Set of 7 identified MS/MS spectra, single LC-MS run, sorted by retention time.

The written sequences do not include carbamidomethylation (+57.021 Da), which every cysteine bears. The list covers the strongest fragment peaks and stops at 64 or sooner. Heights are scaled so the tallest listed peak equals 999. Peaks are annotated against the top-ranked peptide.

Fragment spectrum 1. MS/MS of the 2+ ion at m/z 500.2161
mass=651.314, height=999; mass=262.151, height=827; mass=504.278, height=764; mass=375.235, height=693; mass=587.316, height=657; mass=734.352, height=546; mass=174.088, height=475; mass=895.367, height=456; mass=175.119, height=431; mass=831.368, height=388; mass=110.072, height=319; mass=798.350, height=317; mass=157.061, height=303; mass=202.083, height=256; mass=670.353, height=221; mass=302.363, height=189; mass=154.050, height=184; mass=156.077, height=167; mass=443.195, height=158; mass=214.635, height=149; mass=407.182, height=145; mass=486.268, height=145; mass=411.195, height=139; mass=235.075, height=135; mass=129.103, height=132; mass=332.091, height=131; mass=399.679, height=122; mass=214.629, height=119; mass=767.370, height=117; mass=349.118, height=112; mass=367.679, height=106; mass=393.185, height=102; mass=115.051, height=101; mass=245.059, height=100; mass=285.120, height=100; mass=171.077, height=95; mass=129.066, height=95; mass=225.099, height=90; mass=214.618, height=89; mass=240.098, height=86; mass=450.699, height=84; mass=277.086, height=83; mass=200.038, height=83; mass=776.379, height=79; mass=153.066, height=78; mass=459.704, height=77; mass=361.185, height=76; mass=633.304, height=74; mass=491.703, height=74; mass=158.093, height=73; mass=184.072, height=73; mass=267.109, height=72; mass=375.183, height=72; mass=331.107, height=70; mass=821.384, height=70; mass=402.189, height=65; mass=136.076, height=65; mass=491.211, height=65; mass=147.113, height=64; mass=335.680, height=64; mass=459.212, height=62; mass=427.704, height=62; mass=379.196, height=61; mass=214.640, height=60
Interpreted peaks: 175.119 is y1+ +R, 262.151 is y2+ +S, 375.235 is y3+ +L, 504.278 is y4+ +E, 651.314 is y5+ +M(+15.99), 798.350 is y6+ +M(+15.99), 399.679 is y6++, 443.195 is y7++ +S, 202.083 is b2+ +NS, 349.118 is b3+ +M(+15.99), 158.093 is y1-NH3+, 486.268 is y4-H2O+, 587.316 is y5-CH4SO+, 633.304 is y5-H2O+, 734.352 is y6-CH4SO+, 367.679 is y6-CH4SO++, 821.384 is y7-CH4SO+, 411.195 is y7-CH4SO++, 184.072 is b2-H2O+, 285.120 is b3-CH4SO+, 331.107 is b3-H2O+, 332.091 is b3-NH3+, 174.088 is a2+, 491.211 is precursor-H2O++, 491.703 is precursor-NH3++, 235.075 is int(SM(+15.99)), 277.086 is int(M(+15.99)E)
First choice: NSM(+15.99)M(+15.99)ELSR 99%
Modified residues: oxidation on M3 and oxidation on M4 | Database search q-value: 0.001 | Order not fixed by the main ion series: none

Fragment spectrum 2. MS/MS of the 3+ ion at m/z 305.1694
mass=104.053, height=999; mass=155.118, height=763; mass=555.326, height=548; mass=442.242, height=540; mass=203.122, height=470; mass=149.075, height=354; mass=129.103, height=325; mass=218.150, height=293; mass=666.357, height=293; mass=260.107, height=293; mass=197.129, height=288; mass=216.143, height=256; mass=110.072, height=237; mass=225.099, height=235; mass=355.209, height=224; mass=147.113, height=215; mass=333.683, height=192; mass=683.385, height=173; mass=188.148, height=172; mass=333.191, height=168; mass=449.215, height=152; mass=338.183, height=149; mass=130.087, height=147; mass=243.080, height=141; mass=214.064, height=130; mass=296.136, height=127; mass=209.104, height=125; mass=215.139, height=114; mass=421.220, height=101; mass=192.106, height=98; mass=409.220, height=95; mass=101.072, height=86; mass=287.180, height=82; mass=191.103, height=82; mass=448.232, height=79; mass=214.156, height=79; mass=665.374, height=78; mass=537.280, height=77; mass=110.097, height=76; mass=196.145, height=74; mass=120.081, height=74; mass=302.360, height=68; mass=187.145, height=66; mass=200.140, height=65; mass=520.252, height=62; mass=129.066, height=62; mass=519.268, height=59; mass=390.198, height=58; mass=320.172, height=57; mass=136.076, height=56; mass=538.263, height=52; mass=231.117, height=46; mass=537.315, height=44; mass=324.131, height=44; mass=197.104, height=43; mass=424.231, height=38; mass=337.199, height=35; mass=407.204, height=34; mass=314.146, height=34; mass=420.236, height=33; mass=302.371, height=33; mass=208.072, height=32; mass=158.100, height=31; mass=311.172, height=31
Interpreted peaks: 147.113 is y1+ +K, 218.150 is y2+ +A, 355.209 is y3+ +H, 442.242 is y4+ +S, 555.326 is y5+ +I, 683.385 is y6+ +Q, 231.117 is b2+ +VM, 129.103 is y1-H2O+, 130.087 is y1-NH3+, 200.140 is y2-H2O+, 337.199 is y3-H2O+, 338.183 is y3-NH3+, 424.231 is y4-H2O+, 537.315 is y5-H2O+, 665.374 is y6-H2O+, 666.357 is y6-NH3+, 333.191 is y6-H2O++, 333.683 is y6-NH3++, 203.122 is a2+, 197.104 is int(SH-CO), 209.104 is int(HA), 225.099 is int(SH), 260.107 is int(MQ), 296.136 is int(SHA), 409.220 is int(ISHA), 101.072 is Imm-Q, 104.053 is Imm-M, 110.072 is Imm-H
First choice: VMQISHAK 99%
Modified residues: none | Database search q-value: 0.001 | Protein's organism: Legionella pneumophila | Order not fixed by the main ion series: V1-M2

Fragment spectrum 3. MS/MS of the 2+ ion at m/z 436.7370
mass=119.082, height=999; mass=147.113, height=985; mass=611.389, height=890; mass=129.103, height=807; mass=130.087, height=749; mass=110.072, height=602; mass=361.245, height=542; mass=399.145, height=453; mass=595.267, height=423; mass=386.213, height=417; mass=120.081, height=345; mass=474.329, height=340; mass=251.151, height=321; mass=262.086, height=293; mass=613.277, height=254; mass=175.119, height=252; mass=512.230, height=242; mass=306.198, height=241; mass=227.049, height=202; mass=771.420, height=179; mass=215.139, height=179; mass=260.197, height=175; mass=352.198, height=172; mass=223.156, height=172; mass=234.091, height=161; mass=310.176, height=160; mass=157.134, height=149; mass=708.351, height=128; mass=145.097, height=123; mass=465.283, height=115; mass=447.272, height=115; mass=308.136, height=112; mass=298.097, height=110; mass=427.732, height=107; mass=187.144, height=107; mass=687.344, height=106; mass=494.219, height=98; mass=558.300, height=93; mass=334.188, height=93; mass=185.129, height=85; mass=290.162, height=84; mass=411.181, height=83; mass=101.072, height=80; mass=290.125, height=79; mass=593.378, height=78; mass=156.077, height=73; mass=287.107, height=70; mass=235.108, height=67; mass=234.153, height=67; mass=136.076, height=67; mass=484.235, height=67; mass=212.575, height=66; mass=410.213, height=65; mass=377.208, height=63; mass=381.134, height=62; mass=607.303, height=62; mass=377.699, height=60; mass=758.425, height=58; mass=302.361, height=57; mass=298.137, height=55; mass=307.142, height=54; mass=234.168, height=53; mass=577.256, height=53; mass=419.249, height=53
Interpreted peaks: 147.113 is y1+ +K, 260.197 is y2+ +I, 361.245 is y3+ +T, 474.329 is y4+ +I, 611.389 is y5+ +H, 306.198 is y5++, 771.420 is y6+ +C, 386.213 is y6++, 262.086 is b2+ +TC, 399.145 is b3+ +H, 512.230 is b4+ +I, 613.277 is b5+ +T, 307.142 is b5++, 129.103 is y1-H2O+, 130.087 is y1-NH3+, 593.378 is y5-H2O+, 377.208 is y6-H2O++, 377.699 is y6-NH3++, 381.134 is b3-H2O+, 494.219 is b4-H2O+, 595.267 is b5-H2O+, 298.137 is b5-H2O++, 708.351 is b6-H2O+, 234.091 is a2+, 484.235 is a4+, 427.732 is precursor-H2O++, 187.144 is int(IT-CO), 215.139 is int(IT), 223.156 is int(HI-CO), 251.151 is int(HI), 298.097 is int(CH), 334.188 is int(HIT-H2O), 352.198 is int(HIT), 411.181 is int(CHI), 465.283 is int(HITI), 110.072 is Imm-H
First choice: TCHITIK 99%
Modified residues: only the fixed ones | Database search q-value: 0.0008 | Protein's organism: Legionella pneumophila | Order not fixed by the main ion series: none

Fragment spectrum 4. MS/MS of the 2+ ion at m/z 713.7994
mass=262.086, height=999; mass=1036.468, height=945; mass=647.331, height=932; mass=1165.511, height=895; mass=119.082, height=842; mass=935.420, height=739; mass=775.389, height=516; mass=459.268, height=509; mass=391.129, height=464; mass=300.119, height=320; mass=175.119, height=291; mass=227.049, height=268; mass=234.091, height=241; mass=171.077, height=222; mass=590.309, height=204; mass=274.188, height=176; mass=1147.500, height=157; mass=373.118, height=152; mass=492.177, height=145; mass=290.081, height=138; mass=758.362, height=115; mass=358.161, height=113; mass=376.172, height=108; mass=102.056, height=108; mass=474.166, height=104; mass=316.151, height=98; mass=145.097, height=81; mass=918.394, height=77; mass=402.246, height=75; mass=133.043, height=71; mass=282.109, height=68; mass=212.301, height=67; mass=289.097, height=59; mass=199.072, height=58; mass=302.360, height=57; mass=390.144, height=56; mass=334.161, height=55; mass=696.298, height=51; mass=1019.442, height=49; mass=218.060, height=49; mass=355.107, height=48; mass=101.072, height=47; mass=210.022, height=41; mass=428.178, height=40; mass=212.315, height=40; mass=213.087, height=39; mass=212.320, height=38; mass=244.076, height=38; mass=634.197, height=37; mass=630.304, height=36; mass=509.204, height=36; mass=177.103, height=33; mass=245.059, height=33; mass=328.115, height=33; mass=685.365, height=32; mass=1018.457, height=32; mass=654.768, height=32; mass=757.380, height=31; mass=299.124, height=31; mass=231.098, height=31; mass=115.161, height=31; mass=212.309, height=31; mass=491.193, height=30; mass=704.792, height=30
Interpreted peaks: 175.119 is y1+ +R, 274.188 is y2+ +V, 402.246 is y3+ +Q, 459.268 is y4+ +G, 590.309 is y5+ +M, 647.331 is y6+ +G, 775.389 is y7+ +Q, 935.420 is y8+ +C, 1036.468 is y9+ +T, 1165.511 is y10+ +E, 262.086 is b2+ +TC, 391.129 is b3+ +E, 492.177 is b4+ +T, 630.304 is y6-NH3+, 758.362 is y7-NH3+, 918.394 is y8-NH3+, 1018.457 is y9-H2O+, 1019.442 is y9-NH3+, 1147.500 is y10-H2O+, 244.076 is b2-H2O+, 373.118 is b3-H2O+, 474.166 is b4-H2O+, 634.197 is b5-H2O+, 234.091 is a2+, 704.792 is precursor-H2O++, 213.087 is int(ET-H2O), 231.098 is int(ET), 289.097 is int(CQ), 290.081 is int(CE), 390.144 is int(TCQ), 101.072 is Imm-Q, 102.056 is Imm-E, 133.043 is Imm-C(cam)
First choice: TCETCQGMGQVR 99%
Modified residues: only the fixed ones | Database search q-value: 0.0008 | Protein's organism: Legionella pneumophila | Order not fixed by the main ion series: T1-C2

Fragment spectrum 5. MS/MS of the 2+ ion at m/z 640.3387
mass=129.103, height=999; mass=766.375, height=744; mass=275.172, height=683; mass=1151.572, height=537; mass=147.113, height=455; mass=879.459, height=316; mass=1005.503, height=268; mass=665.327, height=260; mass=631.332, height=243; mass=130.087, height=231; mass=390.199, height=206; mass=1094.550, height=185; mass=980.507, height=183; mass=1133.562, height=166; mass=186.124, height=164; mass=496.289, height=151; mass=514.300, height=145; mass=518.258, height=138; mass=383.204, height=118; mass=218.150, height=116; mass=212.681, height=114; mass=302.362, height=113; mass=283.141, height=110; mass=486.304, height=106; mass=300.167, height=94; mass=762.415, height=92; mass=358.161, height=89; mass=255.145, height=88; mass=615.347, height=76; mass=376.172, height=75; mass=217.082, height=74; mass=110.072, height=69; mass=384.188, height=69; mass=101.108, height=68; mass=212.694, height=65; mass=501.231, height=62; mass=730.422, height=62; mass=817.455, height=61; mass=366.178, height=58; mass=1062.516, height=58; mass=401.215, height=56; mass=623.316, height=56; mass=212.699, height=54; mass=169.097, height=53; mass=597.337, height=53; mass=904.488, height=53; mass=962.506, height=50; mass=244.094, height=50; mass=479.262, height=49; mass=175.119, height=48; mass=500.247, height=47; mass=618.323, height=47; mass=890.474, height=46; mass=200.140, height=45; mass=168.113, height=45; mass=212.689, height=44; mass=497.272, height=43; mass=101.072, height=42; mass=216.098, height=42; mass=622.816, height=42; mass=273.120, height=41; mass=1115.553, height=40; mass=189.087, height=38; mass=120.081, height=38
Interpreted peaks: 147.113 is y1+ +K, 218.150 is y2+ +A, 275.172 is y3+ +G, 390.199 is y4+ +D, 518.258 is y5+ +Q, 665.327 is y6+ +F, 766.375 is y7+ +T, 879.459 is y8+ +I, 980.507 is y9+ +T, 1094.550 is y10+ +N, 1151.572 is y11+ +G, 186.124 is b2+ +KG, 300.167 is b3+ +N, 401.215 is b4+ +T, 514.300 is b5+ +I, 615.347 is b6+ +T, 762.415 is b7+ +F, 890.474 is b8+ +Q, 1005.503 is b9+ +D, 1062.516 is b10+ +G, 1133.562 is b11+ +A, 129.103 is y1-H2O+, 130.087 is y1-NH3+, 200.140 is y2-H2O+, 500.247 is y5-H2O+, 501.231 is y5-NH3+, 168.113 is b2-H2O+, 169.097 is b2-NH3+, 283.141 is b3-NH3+, 383.204 is b4-H2O+, 384.188 is b4-NH3+, 496.289 is b5-H2O+, 497.272 is b5-NH3+, 597.337 is b6-H2O+, 1115.553 is b11-H2O+, 101.108 is a1+, 486.304 is a5+, 631.332 is precursor-H2O++, 216.098 is int(NT), 244.094 is int(QD), 273.120 is int(GNT), 101.072 is Imm-Q, 120.081 is Imm-F
First choice: KGNTITFQDGAK 99%
Modified residues: none | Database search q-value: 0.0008 | Protein's organism: Legionella pneumophila | Order not fixed by the main ion series: none

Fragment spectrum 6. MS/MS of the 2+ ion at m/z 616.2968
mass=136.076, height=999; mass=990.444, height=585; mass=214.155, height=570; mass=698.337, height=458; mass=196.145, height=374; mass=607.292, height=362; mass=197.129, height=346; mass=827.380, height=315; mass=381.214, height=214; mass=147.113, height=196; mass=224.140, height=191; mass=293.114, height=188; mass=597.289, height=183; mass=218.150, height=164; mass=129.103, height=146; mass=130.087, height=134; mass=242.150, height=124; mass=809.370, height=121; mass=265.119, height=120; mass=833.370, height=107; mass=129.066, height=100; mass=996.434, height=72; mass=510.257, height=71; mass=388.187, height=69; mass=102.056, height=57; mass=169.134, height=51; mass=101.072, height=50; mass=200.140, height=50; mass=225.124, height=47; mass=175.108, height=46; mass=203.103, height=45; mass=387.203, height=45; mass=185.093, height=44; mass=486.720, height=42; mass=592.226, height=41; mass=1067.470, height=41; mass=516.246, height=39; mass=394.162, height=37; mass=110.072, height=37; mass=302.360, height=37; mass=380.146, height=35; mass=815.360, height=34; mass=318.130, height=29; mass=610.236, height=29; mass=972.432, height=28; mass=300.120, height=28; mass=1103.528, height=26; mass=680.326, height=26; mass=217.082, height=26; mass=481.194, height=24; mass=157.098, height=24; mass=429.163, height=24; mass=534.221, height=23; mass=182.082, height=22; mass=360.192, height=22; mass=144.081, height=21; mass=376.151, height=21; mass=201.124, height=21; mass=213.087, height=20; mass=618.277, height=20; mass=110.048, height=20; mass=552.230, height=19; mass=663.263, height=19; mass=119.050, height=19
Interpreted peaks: 147.113 is y1+ +K, 218.150 is y2+ +A, 381.214 is y3+ +Y, 510.257 is y4+ +E, 597.289 is y5+ +S, 698.337 is y6+ +T, 827.380 is y7+ +E, 990.444 is y8+ +Y, 1103.528 is y9+ +I, 242.150 is b2+ +QI, 129.103 is y1-H2O+, 130.087 is y1-NH3+, 200.140 is y2-H2O+, 201.124 is y2-NH3+, 680.326 is y6-H2O+, 809.370 is y7-H2O+, 972.432 is y8-H2O+, 486.720 is y8-H2O++, 224.140 is b2-H2O+, 225.124 is b2-NH3+, 387.203 is b3-H2O+, 388.187 is b3-NH3+, 516.246 is b4-H2O+, 618.277 is b5-NH3+, 833.370 is b7-H2O+, 996.434 is b8-H2O+, 1067.470 is b9-H2O+, 101.072 is a1+, 214.155 is a2+, 607.292 is precursor-H2O++, 217.082 is int(SE), 265.119 is int(YE-CO), 293.114 is int(YE), 300.120 is int(ETS-H2O), 318.130 is int(ETS), 376.151 is int(YET-H2O), 380.146 is int(SEY), 394.162 is int(YET), 481.194 is int(YETS), 102.056 is Imm-E, 136.076 is Imm-Y
First choice: QIYETSEYAK 99%
Modified residues: none | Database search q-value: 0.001 | Order not fixed by the main ion series: none

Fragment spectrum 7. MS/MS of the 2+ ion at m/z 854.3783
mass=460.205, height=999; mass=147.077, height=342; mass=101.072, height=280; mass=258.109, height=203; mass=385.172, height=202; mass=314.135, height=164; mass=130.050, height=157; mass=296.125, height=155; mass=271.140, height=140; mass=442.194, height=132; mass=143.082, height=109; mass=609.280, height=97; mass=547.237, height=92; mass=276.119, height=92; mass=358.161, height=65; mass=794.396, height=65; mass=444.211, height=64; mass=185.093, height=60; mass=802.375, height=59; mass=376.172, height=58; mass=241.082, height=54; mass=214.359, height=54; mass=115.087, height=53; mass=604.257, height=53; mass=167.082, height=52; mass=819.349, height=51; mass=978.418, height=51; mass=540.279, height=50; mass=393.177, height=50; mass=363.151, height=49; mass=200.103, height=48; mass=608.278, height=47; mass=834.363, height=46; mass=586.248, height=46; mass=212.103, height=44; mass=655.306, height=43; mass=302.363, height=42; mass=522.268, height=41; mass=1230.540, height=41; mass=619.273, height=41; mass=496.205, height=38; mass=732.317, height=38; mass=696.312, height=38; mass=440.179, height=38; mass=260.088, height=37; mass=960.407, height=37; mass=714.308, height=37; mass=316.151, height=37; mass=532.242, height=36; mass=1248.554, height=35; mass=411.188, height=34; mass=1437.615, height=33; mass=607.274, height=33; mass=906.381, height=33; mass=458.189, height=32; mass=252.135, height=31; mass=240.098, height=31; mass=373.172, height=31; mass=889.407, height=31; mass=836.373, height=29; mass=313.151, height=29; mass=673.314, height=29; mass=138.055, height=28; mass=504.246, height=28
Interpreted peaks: 147.077 is y1+ +Q, 276.119 is y2+ +E, 363.151 is y3+ +S, 460.205 is y4+ +P, 547.237 is y5+ +S, 604.257 is y6+ +G, 732.317 is y7+ +Q, 819.349 is y8+ +S, 906.381 is y9+ +S, 1437.615 is y14+, 143.082 is b2+ +AA, 271.140 is b3+ +Q, 540.279 is b6+ +PTA, 655.306 is b7+ +D, 802.375 is b8+ +F, 889.407 is b9+ +S, 1248.554 is b13+, 130.050 is y1-NH3+, 258.109 is y2-H2O+, 442.194 is y4-H2O+, 586.248 is y6-H2O+, 714.308 is y7-H2O+, 522.268 is b6-H2O+, 1230.540 is b13-H2O+, 115.087 is a2+, 167.082 is int(SP-H2O), 185.093 is int(SP), 200.103 is int(AQ), 296.125 is int(PSE-H2O), 314.135 is int(PSE), 385.172 is int(PTAD), 532.242 is int(PTADF), 619.273 is int(PTADFS), 101.072 is Imm-Q
First choice: AAQPTADFSSQGSPSEQ 99%
Modified residues: none | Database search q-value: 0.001 | Protein's organism: Legionella pneumophila | Order not fixed by the main ion series: P4-A6

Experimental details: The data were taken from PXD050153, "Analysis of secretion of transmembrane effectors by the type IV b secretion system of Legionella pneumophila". Sampled organism(s): Legionella pneumophila. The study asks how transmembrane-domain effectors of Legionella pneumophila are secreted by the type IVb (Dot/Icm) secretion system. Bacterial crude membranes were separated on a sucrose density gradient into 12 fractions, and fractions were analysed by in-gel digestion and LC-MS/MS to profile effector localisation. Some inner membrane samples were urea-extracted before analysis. The enzyme used for digestion was trypsin. Acquisition: HCD on Q Exactive.